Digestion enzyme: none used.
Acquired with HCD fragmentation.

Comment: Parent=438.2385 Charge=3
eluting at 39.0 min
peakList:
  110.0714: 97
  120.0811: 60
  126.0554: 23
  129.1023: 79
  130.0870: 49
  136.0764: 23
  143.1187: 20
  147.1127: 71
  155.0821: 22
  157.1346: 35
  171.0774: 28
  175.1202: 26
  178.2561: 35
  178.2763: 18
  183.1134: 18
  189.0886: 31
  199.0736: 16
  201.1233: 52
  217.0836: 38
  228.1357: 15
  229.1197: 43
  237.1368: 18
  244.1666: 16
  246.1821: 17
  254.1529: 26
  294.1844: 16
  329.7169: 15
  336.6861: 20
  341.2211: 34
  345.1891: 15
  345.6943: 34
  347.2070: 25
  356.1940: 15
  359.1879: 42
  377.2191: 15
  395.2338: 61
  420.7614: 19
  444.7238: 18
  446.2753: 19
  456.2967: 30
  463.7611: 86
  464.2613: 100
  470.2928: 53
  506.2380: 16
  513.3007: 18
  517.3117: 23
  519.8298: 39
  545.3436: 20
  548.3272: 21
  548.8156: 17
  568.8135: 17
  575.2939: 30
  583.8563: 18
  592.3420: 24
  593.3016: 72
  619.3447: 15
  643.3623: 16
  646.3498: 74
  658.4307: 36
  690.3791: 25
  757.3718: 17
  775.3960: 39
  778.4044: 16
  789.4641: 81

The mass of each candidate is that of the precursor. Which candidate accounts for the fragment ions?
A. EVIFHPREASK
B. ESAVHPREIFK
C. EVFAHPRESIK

ESAVHPREIFK (B). Tally of matched b and y ions: 3 for A, 9 for B and 3 for C.

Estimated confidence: 0.99
Ion assignments: 110.0714 imm(H), 120.0811 imm(F), 129.1023 y(1)-H2O, 130.0870 y(1)-NH3, 147.1127 y(1), 189.0886 a(2), 199.0736 b(2)-H2O, 217.0836 b(2), 294.1844 y(2), 395.2338 y(6) 2+, 444.7238 b(8)-H2O 2+, 463.7611 y(7) 2+, 464.2613 y(7) 2+ M+1, 506.2380 b(5)-H2O, 513.3007 y(8) 2+, 548.8156 y(9) 2+, 575.2939 b(10)-NH3 2+, 592.3420 y(10) 2+, 643.3623 int PREIF, 789.4641 y(6)